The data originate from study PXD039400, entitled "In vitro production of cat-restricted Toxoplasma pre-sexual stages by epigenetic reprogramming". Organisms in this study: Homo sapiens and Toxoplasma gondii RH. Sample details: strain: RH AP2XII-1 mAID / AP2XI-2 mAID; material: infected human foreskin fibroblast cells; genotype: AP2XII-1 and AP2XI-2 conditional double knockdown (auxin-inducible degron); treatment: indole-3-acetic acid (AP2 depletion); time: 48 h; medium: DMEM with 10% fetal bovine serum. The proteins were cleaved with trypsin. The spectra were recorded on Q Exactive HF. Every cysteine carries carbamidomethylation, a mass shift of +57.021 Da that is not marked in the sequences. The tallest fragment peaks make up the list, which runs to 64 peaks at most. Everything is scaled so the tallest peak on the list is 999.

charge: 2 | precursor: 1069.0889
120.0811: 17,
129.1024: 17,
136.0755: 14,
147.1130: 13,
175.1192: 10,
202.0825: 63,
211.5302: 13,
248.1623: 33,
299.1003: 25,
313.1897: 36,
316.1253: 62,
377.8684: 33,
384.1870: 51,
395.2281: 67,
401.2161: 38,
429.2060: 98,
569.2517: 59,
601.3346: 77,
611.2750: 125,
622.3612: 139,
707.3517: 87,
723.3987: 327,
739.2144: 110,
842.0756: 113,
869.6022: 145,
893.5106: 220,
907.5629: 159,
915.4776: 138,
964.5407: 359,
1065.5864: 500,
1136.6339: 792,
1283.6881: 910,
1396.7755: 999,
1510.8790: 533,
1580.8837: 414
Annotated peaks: 147.1130 y1, 248.1623 y2, 395.2281 y3, 622.3612 y5, 723.3987 y6, 893.5106 y8, 964.5407 y9, 1065.5864 y10, 1136.6339 y11, 1283.6881 y12, 1396.7755 y13, 1580.8837 y15, 202.0825 b2, 316.1253 b3, 429.2060 b4, 129.1024 y1-H2O, 299.1003 b3-NH3, 611.2750 b6-NH3, 401.2161 a4, 120.0811 imm F
Ranking:
- SNNLQALLFATAGLTNLFTK | near certain
PTMs: none
Bonds covered: 15 of 19
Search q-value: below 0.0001
Taxon: Toxoplasma gondii
Neutral mass: 2136.163 Da